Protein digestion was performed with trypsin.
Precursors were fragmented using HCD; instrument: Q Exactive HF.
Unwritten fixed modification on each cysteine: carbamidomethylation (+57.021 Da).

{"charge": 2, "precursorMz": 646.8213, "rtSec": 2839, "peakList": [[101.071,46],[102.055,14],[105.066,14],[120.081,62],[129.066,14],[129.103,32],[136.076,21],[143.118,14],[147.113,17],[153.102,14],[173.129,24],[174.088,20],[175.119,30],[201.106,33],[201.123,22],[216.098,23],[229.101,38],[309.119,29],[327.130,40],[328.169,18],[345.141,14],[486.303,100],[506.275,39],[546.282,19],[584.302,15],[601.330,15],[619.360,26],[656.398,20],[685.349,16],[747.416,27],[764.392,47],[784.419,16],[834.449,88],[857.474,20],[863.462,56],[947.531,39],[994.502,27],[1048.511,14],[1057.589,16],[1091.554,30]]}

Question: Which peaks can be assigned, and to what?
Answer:
175.119	y1
486.303	y4
601.330	y5
764.392	y6
863.462	y7
994.502	y8
1091.554	y9
546.282	y9(2+)
584.302	y5-NH3
174.088	a2
328.169	internal-PMV
136.076	immonium Y

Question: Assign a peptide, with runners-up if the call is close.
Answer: NSPMVYDPLTR (prob. 0.99)
Probably co-isolated: ESQLSQISMLR (2+), giving b3 345.141, y4 506.275, y5 619.360, y6 747.416, y7 834.449, y8 947.531